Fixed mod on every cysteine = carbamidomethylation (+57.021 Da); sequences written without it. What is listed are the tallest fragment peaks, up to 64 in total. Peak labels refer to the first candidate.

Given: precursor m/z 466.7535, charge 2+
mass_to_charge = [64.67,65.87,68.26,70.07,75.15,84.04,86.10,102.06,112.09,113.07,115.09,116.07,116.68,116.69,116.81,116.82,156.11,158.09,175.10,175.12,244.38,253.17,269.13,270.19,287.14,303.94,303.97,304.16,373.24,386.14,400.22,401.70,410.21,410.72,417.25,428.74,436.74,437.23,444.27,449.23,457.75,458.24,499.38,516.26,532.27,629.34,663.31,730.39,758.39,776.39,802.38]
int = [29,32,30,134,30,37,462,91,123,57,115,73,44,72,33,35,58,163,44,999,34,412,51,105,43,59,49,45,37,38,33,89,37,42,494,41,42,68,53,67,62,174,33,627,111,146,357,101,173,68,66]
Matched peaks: 175.12 = y1 +R, 304.16 = y2 +E, 417.25 = y3 +L, 532.27 = y4 +D, 663.31 = y5 +M, 410.21 = y6++ +R, 270.19 = b2 +LR, 516.26 = b4 +MD, 629.34 = b5 +L, 758.39 = b6 +E, 158.09 = y1-NH3, 287.14 = y2-NH3, 400.22 = y3-NH3, 802.38 = y6-NH3, 401.70 = y6-NH3++, 253.17 = b2-NH3, 373.24 = a3, 730.39 = a6, 457.75 = precursor-H2O++, 458.24 = precursor-NH3++, 84.04 = Imm-E-H2O, 86.10 = Imm-L/I, 102.06 = Imm-E, 112.09 = Imm-R-NH3
Sequence: LRMDLER
Assignment confidence: 0.50
Also possible: IRMDLER - 0.50
The I/L forms fit the peaks equally well.

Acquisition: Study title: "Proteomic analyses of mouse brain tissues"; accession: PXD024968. Species sampled: Mus musculus. Digestion of the proteins employed trypsin. Precursors were fragmented using HCD; instrument: Q Exactive HF.